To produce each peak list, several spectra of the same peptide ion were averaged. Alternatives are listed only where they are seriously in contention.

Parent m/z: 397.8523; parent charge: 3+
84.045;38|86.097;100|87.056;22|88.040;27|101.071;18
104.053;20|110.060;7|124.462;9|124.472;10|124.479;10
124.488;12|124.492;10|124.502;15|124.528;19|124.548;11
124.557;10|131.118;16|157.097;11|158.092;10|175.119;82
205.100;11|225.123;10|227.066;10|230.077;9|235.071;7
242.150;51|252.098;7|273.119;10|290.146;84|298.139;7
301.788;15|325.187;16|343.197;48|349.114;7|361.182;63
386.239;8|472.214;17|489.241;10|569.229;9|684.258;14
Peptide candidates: {"IQTMDNQADR": 0.99}
Formula: C46H78N16O19S | Intensity explained: 73% | Taxon: Escherichia coli | Order taken from the database: I1-Q2, M4-N6
Fragment matches: 86.097 (imm(L/I)) | 290.146 (y2) | 175.119 (y1) | 361.182 (y3) | 242.150 (b2) | 343.197 (b3) | 84.045 (imm(Q-NH3)) | 88.040 (imm(D)) | 87.056 (imm(N)) | 104.053 (imm(M)) | 101.071 (imm(Q)) | 472.214 (y4-NH3) | 325.187 (b3-H2O) | 225.123 (b2-NH3) | 158.092 (y1-NH3) | 489.241 (y4) | 273.119 (y2-NH3) | 230.077 (int DN)

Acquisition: The analysed material came from Escherichia coli. How were the ions fragmented? By HCD.